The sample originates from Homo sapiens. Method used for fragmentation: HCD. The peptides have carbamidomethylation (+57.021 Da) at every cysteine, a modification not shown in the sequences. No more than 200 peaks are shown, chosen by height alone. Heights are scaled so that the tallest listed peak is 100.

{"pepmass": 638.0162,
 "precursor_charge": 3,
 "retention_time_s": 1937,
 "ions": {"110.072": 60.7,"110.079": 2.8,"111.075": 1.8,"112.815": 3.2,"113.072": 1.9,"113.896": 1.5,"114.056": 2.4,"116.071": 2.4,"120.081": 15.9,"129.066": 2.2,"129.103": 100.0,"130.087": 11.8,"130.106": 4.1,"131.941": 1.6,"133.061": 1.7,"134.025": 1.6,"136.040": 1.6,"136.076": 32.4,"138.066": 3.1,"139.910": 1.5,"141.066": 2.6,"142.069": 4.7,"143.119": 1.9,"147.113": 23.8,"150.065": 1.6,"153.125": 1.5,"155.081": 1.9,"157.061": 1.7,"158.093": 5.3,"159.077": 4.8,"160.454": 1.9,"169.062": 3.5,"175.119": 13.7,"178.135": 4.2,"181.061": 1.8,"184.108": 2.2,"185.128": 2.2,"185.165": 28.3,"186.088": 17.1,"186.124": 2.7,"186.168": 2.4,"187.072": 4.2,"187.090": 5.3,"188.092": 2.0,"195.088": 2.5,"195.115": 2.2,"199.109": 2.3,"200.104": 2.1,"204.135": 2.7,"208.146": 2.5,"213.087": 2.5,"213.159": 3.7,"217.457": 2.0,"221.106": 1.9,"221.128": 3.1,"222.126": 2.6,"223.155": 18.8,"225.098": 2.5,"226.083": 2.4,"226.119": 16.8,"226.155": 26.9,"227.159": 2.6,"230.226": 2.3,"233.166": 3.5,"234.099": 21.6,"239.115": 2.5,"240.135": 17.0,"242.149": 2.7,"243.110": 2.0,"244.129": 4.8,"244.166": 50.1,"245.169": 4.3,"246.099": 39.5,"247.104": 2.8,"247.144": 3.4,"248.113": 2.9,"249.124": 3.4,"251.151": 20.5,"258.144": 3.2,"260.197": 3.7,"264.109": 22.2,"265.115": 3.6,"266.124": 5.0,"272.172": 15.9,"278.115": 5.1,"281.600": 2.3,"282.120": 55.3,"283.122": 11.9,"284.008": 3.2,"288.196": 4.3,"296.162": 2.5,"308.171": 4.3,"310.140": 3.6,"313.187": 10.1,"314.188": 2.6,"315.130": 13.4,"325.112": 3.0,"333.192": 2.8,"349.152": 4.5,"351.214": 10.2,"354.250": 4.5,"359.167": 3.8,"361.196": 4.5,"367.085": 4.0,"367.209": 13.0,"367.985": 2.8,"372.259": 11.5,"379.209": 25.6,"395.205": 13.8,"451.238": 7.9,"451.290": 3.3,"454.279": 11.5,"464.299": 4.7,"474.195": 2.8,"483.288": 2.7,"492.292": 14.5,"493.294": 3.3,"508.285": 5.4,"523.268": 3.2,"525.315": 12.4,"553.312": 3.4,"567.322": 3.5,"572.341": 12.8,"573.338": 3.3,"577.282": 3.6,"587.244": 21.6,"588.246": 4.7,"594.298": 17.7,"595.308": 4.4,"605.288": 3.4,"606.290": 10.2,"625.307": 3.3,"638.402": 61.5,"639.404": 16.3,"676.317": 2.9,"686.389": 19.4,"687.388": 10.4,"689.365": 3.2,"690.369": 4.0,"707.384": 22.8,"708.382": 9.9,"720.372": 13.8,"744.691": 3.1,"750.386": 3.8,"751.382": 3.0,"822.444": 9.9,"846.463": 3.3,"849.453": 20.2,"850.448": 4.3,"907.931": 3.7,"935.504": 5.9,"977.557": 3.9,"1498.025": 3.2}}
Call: GSHIQALLDKYNAEKPK
Est. probability: 0.99
Other contenders: none
Modified residues: none; Elemental formula: C85H138N24O26; Calculated monoisotopic mass: 1911.0214 Da; Residues whose order the peaks leave open: G1-H3, L8-D9
Ion assignments:
110.072 immonium H
111.075 immonium H iso1
129.103 y1-H2O
130.087 y1-NH3
130.106 y1-H2O iso1
136.076 immonium Y
147.113 y1
226.155 y2-H2O
227.159 y2-H2O iso1
242.149 y4-H2O(2+)
244.166 y2
245.169 y2 iso1
251.151 y4(2+)
264.109 b3-H2O
265.115 b3-H2O iso1
282.120 b3
283.122 b3 iso1
313.187 IQA internal
314.188 IQA internal iso1
315.130 NAE internal
349.152 YNA internal
354.250 y3-H2O
367.209 a4
372.259 y3
379.209 HIQ internal
395.205 b4
483.288 y4-H2O
523.268 b5
572.341 y5
577.282 b6-NH3
594.298 b6
686.389 y6
687.388 y6 iso1
689.365 b7-H2O
690.369 b7-NH3
707.384 b7
708.382 b7 iso1
849.453 y7
935.504 b9
977.557 y8